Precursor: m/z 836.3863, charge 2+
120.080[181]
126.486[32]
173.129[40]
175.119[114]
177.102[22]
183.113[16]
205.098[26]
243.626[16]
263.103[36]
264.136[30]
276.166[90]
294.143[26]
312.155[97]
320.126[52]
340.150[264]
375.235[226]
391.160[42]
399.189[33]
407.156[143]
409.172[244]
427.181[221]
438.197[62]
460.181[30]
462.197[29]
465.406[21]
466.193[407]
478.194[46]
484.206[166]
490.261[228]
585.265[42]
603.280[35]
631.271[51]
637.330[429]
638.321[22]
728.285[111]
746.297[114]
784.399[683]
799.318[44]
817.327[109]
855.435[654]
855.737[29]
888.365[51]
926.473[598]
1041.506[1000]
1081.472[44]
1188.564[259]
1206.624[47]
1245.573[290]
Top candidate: (-17.03)-QDLSGFDAAFFDVTR
Conf.: confident
PTMs: cyclisation to pyroglutamate on the N-terminus; Calculated mass: 1670.7577 Da; Precursor error: +0.2 ppm; Share of listed intensity explained: 89%; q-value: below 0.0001; Source protein: Polyketide synthase protein (SMACR_07685, A0A8S8ZY07); Neutral mass: 1670.758 Da; Residues the ladder does not order: Q1-L3
Fragment annotation: {"y1": 175.119, "y2": 276.166, "y3": 375.235, "y4": 490.261, "y5": 637.330, "y6": 784.399, "y7": 855.435, "y8": 926.473, "y9": 1041.506, "y10": 1188.564, "b3": 340.150, "b4": 427.181, "b5": 484.206, "b6": 631.271, "b7": 746.297, "b8": 817.327, "b9": 888.365, "b4-H2O": 409.172, "b5-H2O": 466.193, "b7-H2O": 728.285, "b8-H2O": 799.318, "a3": 312.155, "a4": 399.189, "a6": 603.280, "internal GF-CO": 177.102, "internal GF": 205.098, "internal FD": 263.103, "internal GFD": 320.126, "internal GFDA": 391.160, "internal SGFD": 407.156, "imm(F)": 120.080}

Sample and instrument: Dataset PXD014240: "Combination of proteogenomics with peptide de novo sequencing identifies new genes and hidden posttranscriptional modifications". The sample originates from Sordaria macrospora. The sample: strain: R19027 (wild type); genotype: wild type; genome: PRJNA391581; material: mycelium; time: 7 days; medium: BMM liquid medium; method: trypsin digestion, pH 8. The peptides come from proteins digested with trypsin.